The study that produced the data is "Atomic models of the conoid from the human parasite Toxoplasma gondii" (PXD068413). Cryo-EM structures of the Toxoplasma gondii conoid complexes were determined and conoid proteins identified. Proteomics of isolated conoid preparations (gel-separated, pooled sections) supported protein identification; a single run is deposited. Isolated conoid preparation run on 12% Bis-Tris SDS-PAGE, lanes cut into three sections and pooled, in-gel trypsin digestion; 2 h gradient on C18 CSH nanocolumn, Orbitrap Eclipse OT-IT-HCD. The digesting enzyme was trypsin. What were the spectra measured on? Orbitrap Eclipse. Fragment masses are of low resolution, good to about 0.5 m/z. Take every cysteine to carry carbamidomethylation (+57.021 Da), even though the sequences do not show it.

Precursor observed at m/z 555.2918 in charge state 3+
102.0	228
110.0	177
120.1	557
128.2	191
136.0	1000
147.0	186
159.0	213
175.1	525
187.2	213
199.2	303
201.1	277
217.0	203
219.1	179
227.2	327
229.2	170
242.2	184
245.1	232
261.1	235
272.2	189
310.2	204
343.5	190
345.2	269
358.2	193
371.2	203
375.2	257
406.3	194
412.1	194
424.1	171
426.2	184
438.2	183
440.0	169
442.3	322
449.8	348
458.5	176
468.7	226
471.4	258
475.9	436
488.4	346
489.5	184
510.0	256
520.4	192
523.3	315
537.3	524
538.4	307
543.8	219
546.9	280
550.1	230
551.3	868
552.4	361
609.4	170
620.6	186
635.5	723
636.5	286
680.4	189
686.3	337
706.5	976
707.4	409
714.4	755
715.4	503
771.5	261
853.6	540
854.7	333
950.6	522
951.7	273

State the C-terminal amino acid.
Residue: arginine (R).

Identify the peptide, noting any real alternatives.
HGIENYPFAFLSLR
How sure: 0.99
Next best: none found

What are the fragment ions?
immonium Y (136.0); y6 (706.5); b5 (551.3); b6 (714.4); y5 (635.5); immonium F (120.1); y7 (853.6); y1 (175.1); y8 (950.6); y8(2+) (475.9); y6 iso1 (707.4); b5 iso1 (552.4); y4 (488.4); y7 iso1 (854.7); y5 iso1 (636.5); y8 iso1 (951.7); y3 (375.2); b7(2+) (406.3); immonium H (110.0)

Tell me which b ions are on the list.
b5, b6 and b7.

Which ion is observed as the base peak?
The ion at m/z 136.0 is immonium Y, corresponding to the immonium ion of tyrosine.

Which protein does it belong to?
Uncharacterized protein (TGME49_269450, S8GIQ0), residues 69 to 82.

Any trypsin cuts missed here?
None were missed.